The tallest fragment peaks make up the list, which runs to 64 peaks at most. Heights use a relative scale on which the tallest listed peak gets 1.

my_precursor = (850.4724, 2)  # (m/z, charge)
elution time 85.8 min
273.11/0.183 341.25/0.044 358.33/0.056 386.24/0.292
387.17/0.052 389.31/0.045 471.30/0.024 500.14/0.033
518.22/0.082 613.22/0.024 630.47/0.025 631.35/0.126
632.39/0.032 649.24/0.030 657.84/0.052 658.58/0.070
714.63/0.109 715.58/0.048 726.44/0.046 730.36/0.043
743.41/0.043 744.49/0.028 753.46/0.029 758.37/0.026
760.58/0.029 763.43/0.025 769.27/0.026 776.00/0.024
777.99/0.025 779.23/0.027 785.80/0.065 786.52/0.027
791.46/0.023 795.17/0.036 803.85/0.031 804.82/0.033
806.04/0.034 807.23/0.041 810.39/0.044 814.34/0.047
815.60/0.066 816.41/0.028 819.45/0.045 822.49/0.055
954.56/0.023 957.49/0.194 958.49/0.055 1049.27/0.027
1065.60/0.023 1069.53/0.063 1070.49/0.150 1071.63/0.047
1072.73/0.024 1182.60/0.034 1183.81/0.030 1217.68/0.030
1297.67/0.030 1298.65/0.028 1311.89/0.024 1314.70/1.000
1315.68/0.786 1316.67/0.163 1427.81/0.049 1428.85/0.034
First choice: (cam)-TNIPFLLNVLENQK [favoured]
Measured neutral mass: 1698.930 Da
Fragment ions: b2 273.11 | a3 358.33 | b3 386.24 | b3 isotope 387.17 | y3 389.31 | y4-H2O 500.14 | y4 518.22 | y5 631.35 | y5 isotope 632.39 | y11^2+ 657.84 | y12^2+ 714.63 | b6-NH3 726.44 | y6 730.36 | b6 743.41 | y8 957.49 | y8 isotope 958.49 | b9 1069.53 | y9 1070.49 | y9 isotope 1071.63 | b10 1182.60 | y10 1217.68 | y11-NH3 1297.67 | y11-NH3 isotope 1298.65 | y11 1314.70 | y11 isotope 1315.68 | y12 1427.81 | y12 isotope 1428.85

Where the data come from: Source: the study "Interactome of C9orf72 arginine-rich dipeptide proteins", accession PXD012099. organism=Drosophila melanogaster. The sample: material: brain (adult neurons); genotype: elavGS-driven polyPR (90-100 repeats) with GSTAP tag; treatment: bait: polyPR; extract: tandem affinity purification (GSTAP). Enzyme: trypsin. Note that the data were acquired on LTQ Orbitrap Velos with CID fragmentation. MS2 resolution: low (0.5 m/z tolerance).